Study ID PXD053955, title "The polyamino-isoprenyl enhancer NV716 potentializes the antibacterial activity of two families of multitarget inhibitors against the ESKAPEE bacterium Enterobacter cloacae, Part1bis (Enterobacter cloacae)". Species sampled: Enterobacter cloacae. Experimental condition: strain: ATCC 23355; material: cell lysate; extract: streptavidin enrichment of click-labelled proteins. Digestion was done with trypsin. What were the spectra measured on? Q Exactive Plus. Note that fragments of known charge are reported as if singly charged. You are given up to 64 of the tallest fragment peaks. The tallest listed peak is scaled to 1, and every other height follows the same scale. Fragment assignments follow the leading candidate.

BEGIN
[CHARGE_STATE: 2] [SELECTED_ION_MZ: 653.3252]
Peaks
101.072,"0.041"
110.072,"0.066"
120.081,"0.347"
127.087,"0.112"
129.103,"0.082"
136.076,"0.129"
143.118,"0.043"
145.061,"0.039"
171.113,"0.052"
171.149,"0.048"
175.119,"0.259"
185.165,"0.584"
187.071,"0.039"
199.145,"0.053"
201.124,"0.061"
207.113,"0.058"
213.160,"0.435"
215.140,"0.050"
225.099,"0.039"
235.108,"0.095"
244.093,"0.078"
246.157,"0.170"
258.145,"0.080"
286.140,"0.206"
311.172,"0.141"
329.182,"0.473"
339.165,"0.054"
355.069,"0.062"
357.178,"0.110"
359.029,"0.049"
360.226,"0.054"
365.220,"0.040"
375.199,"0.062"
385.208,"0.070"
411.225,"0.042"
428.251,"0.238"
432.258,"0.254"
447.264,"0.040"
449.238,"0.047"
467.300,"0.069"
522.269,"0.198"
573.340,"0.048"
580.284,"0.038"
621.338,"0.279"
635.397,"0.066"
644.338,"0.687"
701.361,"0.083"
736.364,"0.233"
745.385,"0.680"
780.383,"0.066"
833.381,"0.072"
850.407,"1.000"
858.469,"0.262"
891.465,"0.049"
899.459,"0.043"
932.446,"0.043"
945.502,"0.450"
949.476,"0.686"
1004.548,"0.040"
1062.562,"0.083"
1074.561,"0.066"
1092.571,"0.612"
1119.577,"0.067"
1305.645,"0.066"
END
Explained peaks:
Imm-F	120.081
y1+	175.119
b2+	187.071
b3+	244.093
y2+	246.157
internal-N(+0.98)GL	286.140
a4+	329.182
b4-H2O+	339.165
b4+	357.178
y3+	375.199
internal-N(+0.98)GLV	385.208
y4+	522.269
y5+	621.338
y6+	736.364
y7-NH3+	833.381
y7+	850.407
y8-NH3+	932.446
y8+	949.476
y9+	1062.562
y10+	1119.577
prec+	1305.645
Sequence: AN(+0.98)GLVNDVFEAR
Assignment confidence: near certain
Mods: deamidation on N2
Chemical formula: C56H88N16O20
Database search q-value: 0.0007
Source protein: Amidophosphoribosyltransferase (purF, A0A2T4XWX2)
Location: 48-59
Stretches of unproven order: A1-N2